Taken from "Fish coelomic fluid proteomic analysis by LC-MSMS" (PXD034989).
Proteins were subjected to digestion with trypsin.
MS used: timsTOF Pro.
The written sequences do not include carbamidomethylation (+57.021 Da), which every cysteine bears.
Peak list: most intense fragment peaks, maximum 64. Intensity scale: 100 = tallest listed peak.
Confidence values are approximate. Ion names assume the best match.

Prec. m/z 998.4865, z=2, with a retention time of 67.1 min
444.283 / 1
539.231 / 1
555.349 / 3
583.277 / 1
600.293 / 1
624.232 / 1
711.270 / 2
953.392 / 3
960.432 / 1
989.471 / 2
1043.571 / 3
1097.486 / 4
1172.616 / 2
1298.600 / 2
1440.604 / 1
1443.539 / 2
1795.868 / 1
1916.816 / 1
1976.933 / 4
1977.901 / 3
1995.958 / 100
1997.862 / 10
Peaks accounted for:
y9	1043.571
y10 +E	1172.616
b6	624.232
b7 +S	711.270
b9 +LE	953.392
prec-H2O++	989.471
prec	1995.958
Putative peptide: GNDHEASLEPSELTELVR
Confidence: toss-up
Neutral mass: 1994.958 Da